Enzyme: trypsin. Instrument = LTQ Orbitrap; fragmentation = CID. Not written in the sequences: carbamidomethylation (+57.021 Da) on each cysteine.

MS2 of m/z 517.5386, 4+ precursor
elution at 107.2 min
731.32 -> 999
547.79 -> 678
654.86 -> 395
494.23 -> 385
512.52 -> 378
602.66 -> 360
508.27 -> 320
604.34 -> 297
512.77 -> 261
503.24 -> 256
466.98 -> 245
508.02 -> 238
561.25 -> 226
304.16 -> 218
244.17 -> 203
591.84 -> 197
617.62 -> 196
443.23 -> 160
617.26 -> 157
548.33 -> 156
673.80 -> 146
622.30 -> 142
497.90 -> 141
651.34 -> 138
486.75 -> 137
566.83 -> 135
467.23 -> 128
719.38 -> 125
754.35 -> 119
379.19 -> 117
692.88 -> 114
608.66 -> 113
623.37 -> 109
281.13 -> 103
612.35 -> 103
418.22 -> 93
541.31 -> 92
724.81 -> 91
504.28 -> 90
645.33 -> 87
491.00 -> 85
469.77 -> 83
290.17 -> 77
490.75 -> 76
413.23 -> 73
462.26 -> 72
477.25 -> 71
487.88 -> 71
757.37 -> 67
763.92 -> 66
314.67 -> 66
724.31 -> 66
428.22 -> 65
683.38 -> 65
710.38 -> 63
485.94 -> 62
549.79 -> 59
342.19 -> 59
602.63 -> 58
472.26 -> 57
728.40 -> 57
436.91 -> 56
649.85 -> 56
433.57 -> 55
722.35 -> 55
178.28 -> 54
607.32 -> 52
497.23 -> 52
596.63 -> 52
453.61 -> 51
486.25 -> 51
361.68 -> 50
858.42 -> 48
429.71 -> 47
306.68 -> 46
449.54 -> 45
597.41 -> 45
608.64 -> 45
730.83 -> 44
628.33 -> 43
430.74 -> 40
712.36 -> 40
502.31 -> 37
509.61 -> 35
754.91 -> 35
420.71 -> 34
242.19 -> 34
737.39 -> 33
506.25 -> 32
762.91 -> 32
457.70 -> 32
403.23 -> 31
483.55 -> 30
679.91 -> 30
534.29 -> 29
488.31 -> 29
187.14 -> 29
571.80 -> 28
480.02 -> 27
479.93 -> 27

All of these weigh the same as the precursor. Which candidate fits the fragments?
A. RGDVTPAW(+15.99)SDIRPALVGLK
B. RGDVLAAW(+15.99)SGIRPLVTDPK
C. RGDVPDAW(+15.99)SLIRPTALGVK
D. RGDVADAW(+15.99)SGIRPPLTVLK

It is B, RGDVLAAW(+15.99)SGIRPLVTDPK. Matched b and y ion counts: 1 for A, 22 for B, 2 for C and 1 for D.

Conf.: 0.90
Identified fragments: y2 244.17, b6^2 306.68, b7^2 342.19, b4 428.22, b12^3 433.57, b8^2 443.23, y12^3 462.26, y13^3 485.94, b9^2 486.75, b10-H2O^2 506.25, y14^3 509.61, b5 541.31, y10^2 548.33, b11^2 571.80, y11^2 591.84, b17^3 608.66, b6 612.35, b12^2 649.85, b7 683.38, y12^2 692.88, y13^2 728.40, b14^2 754.91, y14^2 763.92